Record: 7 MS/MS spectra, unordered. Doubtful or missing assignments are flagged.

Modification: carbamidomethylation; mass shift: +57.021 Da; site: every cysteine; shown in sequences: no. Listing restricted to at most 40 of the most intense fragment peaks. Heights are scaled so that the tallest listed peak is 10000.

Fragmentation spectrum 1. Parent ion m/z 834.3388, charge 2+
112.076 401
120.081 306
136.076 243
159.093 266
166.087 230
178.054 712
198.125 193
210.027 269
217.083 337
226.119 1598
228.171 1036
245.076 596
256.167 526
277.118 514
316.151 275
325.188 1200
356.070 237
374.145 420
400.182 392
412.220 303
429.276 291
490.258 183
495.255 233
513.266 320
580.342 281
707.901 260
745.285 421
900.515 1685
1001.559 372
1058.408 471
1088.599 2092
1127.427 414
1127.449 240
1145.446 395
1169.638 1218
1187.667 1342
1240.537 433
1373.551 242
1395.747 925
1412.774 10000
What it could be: {"DTFEHDPSESIDEF": "strong, 90%"}
Chemical formula: C72H98N16O30
Calculated monoisotopic mass: 1666.6635 Da
Precursor mass error: -0.3 ppm
Bonds covered: 6 of 13
Protein: Bcl-2-associated transcription factor 1 (BCLAF1, Q9NYF8)
Measured neutral mass: 1666.663 Da
Fragment ions: [(166.09, "y1"), (217.08, "b2"), (745.29, "b6"), (1058.41, "b9"), (1145.45, "b10"), (1373.55, "b12"), (277.12, "y2-H2O"), (1127.43, "b10-H2O"), (120.08, "immonium F")]

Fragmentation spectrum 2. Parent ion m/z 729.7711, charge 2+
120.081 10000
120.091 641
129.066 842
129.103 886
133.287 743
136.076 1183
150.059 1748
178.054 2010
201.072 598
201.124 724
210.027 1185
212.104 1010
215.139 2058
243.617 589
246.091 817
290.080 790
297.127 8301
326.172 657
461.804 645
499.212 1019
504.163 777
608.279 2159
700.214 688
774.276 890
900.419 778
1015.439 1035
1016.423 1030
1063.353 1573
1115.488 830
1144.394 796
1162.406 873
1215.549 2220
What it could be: {"ECPSDECGAGVFM": "moderate, 80%"}
Measured neutral mass: 1457.528 Da
Fragment ions: [(150.06, "y1"), (297.13, "y2"), (290.08, "b2"), (1063.35, "b10"), (1162.41, "b11"), (700.21, "b6-H2O"), (1144.39, "b11-H2O"), (129.07, "int GA"), (120.08, "immonium F")]

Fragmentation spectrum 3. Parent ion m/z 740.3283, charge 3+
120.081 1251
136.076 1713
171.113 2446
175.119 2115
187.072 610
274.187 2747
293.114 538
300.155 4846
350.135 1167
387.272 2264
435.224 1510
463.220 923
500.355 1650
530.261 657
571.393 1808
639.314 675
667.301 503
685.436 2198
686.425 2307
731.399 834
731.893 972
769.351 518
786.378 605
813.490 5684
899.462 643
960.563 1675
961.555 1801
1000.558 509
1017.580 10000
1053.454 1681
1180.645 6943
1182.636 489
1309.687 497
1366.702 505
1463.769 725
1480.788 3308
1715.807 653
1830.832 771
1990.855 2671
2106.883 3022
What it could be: {"IDCDNLEQYFIQQGGGPDK and a sodium ion in place of a proton (+21.982 Da), position not fixed by the fragments": "weak, 40%"}
Measured neutral mass: 2217.963 Da
Fragment ions: [(530.26, "y6"), (786.38, "y8"), (899.46, "y9"), (1715.81, "y15"), (1830.83, "y16"), (1990.86, "y17"), (1053.45, "y18++"), (769.35, "y8-NH3"), (120.08, "immonium F"), (136.08, "immonium Y")]

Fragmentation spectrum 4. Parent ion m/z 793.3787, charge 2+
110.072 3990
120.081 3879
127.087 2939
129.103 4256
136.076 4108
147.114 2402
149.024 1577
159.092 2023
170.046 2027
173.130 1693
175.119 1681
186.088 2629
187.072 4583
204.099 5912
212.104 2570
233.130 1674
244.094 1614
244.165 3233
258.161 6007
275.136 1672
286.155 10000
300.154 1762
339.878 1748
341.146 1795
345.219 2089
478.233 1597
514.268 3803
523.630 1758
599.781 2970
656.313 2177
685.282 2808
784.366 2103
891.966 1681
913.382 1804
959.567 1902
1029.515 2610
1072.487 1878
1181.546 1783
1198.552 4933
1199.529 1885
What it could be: {"VWLDPNETNEIANA": "strong, 90%"}
Chemical formula: C69H104N18O25
Calculated monoisotopic mass: 1584.7420 Da
Precursor mass error: +0.5 ppm
Bonds covered: 5 of 13
Protein: Large ribosomal subunit protein eL19 (RPL19, P84098)
Measured neutral mass: 1584.743 Da
Fragment ions: [(204.10, "y2"), (275.14, "y3"), (1072.49, "y10"), (286.16, "b2"), (514.27, "b4"), (1198.55, "b10"), (186.09, "y2-H2O"), (187.07, "y2-NH3"), (258.16, "a2"), (784.37, "prec-H2O++"), (341.15, "int PNE"), (685.28, "int PNETNE"), (159.09, "immonium W")]

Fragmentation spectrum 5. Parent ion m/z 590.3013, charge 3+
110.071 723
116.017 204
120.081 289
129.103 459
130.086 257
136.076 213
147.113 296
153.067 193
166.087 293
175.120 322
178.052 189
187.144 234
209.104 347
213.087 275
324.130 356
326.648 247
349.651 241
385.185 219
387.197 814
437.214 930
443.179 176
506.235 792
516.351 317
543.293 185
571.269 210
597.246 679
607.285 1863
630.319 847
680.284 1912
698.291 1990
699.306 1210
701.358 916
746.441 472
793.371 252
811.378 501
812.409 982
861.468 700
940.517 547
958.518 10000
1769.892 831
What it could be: {"HADICTLPDTEKQIK": "very strong, 99%"}
Chemical formula: C75H125N21O26S
Calculated monoisotopic mass: 1767.8825 Da
Precursor mass error: -0.3 ppm
Bonds covered: 10 of 14
Protein: Albumin (ALB, P02769)
Measured neutral mass: 1767.882 Da
Fragment ions: [(147.11, "y1"), (516.35, "y4"), (746.44, "y6"), (861.47, "y7"), (958.52, "y8"), (209.10, "b2"), (324.13, "b3"), (437.21, "b4"), (597.25, "b5"), (698.29, "b6"), (349.65, "b6++"), (811.38, "b7"), (129.10, "y1-H2O"), (130.09, "y1-NH3"), (940.52, "y8-H2O"), (680.28, "b6-H2O"), (793.37, "b7-H2O"), (213.09, "int PD"), (443.18, "int PDTE"), (571.27, "int PDTEK"), (110.07, "immonium H")]

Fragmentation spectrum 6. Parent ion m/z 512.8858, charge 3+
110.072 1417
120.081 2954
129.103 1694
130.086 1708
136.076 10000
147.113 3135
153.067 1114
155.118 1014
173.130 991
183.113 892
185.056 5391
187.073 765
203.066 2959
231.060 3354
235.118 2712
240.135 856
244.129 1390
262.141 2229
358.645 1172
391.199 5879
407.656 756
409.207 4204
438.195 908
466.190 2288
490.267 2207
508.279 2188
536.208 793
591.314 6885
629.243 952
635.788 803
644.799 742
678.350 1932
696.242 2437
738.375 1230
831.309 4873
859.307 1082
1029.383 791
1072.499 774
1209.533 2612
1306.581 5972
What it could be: {"DDPHACYST[Dehydrated]VFDK": "moderate, 70%", "DDPHACYSTVFD[Dehydrated]K": "very weak, 10%"}
Localization is not certain.
Protein: Albumin (ALB, P02769)
Measured neutral mass: 1535.636 Da
Fragment ions for the first candidate: [(147.11, "y1"), (262.14, "y2"), (409.21, "y3"), (508.28, "y4"), (591.31, "y5"), (678.35, "y6"), (1209.53, "y10"), (1306.58, "y11"), (231.06, "b2"), (536.21, "b5"), (696.24, "b6"), (859.31, "b7"), (1029.38, "b9"), (129.10, "y1-H2O"), (130.09, "y1-NH3"), (244.13, "y2-H2O"), (391.20, "y3-H2O"), (490.27, "y4-H2O"), (644.80, "y11-H2O++"), (629.24, "b11-H2O++"), (203.07, "a2"), (831.31, "a7"), (155.12, "int T[Dehydrated]V-CO"), (183.11, "int T[Dehydrated]V"), (235.12, "int PH"), (466.19, "int PHAC"), (110.07, "immonium H"), (120.08, "immonium F"), (136.08, "immonium Y")]

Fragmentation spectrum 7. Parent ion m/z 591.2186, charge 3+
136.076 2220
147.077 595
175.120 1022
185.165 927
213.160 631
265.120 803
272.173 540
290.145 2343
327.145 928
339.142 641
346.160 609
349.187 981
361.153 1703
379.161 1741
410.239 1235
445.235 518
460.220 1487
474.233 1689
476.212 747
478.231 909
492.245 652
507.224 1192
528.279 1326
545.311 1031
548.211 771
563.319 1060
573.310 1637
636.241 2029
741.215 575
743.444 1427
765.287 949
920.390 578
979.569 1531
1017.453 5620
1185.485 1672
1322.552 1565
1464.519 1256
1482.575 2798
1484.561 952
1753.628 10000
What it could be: {"ECCHGDLLECADDR and a sodium ion in place of a proton (+21.982 Da), position not fixed by the fragments": "strong, 90%"}
Measured neutral mass: 1770.634 Da
Fragment ions: [(175.12, "y1"), (290.15, "y2"), (476.21, "y4"), (636.24, "y5"), (507.22, "y8++"), (1185.49, "y10"), (1322.55, "y11"), (1482.58, "y12"), (548.21, "y13+++"), (741.22, "b6-H2O"), (1464.52, "b12-H2O")]

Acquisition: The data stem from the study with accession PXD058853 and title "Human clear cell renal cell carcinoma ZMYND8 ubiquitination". This sample is of Homo sapiens origin. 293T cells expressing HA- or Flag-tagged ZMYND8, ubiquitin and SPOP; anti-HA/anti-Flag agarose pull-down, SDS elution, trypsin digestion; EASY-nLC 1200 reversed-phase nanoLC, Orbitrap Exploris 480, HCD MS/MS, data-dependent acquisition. The protein sample was treated with trypsin for digestion. The peak lists were processed by MaxQuant, which moves fragments of known charge to their 1+ m/z.